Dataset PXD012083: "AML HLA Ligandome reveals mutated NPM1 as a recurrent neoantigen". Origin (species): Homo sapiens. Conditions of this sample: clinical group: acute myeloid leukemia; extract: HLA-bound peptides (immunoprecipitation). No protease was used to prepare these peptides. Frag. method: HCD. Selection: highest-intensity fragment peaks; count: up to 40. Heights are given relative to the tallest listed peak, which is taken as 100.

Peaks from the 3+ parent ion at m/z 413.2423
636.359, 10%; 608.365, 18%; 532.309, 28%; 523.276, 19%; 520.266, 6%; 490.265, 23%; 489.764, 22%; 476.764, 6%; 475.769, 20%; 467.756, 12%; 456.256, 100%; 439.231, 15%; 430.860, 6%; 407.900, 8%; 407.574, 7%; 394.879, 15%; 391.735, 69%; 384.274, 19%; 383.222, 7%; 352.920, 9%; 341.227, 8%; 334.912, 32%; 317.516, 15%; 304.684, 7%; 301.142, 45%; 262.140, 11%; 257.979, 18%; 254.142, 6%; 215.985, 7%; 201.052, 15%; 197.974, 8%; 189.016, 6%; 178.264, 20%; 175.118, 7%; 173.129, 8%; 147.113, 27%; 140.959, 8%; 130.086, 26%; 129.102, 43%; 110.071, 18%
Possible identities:
* RLADHRTQIK: fairly high
PTMs: none
Elemental formula: C52H92N20O15
Explained intensity: 54%
Bond coverage: 4 of 9
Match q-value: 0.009
From protein: Guanine nucleotide exchange protein SMCR8 (SMCR8, Q8TEV9)
Location: 829-838
Neutral mass: 1236.705 Da
Order not shown by the fragments: R1-A3, H5-Q8
Fragment annotation: 110.071 is imm. H; 129.102 is y1-18; 130.086 is y1-17; 147.113 is y1; 341.227 is b3; 383.222 is y6-17^2; 391.735 is y6^2; 439.231 is b4-17; 456.256 is b4; 489.764 is b8^2; 490.265 is b8^2 13C; 523.276 is int HRTQ; 532.309 is y9-18^2